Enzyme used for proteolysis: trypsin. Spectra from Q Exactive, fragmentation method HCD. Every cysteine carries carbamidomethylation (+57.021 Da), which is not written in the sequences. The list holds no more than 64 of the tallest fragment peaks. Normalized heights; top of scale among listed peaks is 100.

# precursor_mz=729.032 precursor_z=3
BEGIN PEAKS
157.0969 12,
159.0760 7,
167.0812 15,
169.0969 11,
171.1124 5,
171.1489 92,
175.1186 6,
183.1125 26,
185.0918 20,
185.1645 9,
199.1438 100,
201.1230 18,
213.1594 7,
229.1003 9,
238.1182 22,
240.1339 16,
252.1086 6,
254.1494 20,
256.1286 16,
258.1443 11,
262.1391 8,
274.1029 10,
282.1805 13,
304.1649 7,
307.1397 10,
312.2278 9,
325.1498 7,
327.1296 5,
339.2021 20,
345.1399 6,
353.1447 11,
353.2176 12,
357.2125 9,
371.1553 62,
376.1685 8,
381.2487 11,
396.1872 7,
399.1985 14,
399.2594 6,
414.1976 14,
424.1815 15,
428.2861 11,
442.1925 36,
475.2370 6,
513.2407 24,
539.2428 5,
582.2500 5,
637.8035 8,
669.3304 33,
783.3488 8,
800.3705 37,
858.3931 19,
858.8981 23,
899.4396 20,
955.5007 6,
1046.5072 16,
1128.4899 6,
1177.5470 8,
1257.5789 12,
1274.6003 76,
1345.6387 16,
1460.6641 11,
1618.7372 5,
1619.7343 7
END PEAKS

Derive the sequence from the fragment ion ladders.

The precursor sits at m/z 729.032 with charge 3+, so the neutral mass is 2184.074 Da.

y series, C-terminal end first, starting from the mass of water plus a proton (19.018):
y2 262.1391: +243.1213 = a gap that could be D + K, or R + S
y3 399.1985: +137.0594 = H
y4 513.2407: +114.0422 = N
y 669.3304: +156.0897 = a gap that could be R, or G + V
y 800.3705: +131.0401 = M
y 899.4396: +99.0691 = V
y 1046.5072: +147.0676 = F
y 1177.5470: +131.0398 = M
y 1274.6003: +97.0533 = P
y 1345.6387: +71.0384 = A
y 1460.6641: +115.0254 = D
y 1618.7372: +158.0731 = a gap that could be A + S, or G + T
What is left from the last y ion to MH+: 566.34 = a stretch that the mass alone does not identify

b ladder, starting at 1.007 for a proton, read from the N-terminus:
b2 199.1438: +198.1365 = possibly V + V
b3 312.2278: +113.0840 = L/I
b4 399.2594: +87.0316 = S

The complement of y 1618.7372 lies 168.09 from b 399.2594: a gap that could be A + P

From these steps alone: (198.1365 Da)LS(168.09 Da)(158.0731 Da)DAPMFVM(156.0897 Da)NH(243.1213 Da). L = Leu or Ile.

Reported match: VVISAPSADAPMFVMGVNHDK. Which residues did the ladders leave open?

- VV: calculated 198.137, observed 198.1365
- AP: calculated 168.090, observed 168.09
- SA: calculated 158.069, observed 158.0731
- GV: calculated 156.090, observed 156.0897
- DK: calculated 243.122, observed 243.1213
Calculated mass 2184.071 Da; observed 2184.074 Da.

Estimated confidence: 99%
Annotation: 199.1438 (b2), 171.1489 (a2), 1274.6003 (y11), 371.1553 (int. PSAD), 800.3705 (y7), 442.1925 (int. PSADA), 669.3304 (y6), 183.1125 (int. IS-H2O), 513.2407 (y4), 858.8981 (y16^2 M+1), 238.1182 (int. SAP-H2O), 185.0918 (int. PS), 899.4396 (y8), 858.3931 (y16^2), 201.1230 (int. IS), 256.1286 (int. SAP), 1345.6387 (y12), 1046.5072 (y9), 167.0812 (int. PS-H2O), 399.1985 (y3), 1257.5789 (y11-NH3), 157.0969 (int. GV), 1460.6641 (y13), 381.2487 (b4-H2O), 169.0969 (int. AP), 274.1029 (int. SAD), 312.2278 (b3), 185.1645 (int. VI-CO), 229.1003 (int. PM), 1177.5470 (y10), 262.1391 (y2), 376.1685 (int. PMF), 783.3488 (y7-NH3), 637.8035 (y11^2), 213.1594 (int. VI), 1619.7343 (y15 M+1), 159.0760 (int. SA), 252.1086 (int. NH), 399.2594 (b4), 475.2370 (int. PMFV), 345.1399 (int. SADA), 1618.7372 (y15), 539.2428 (int. PSADAP)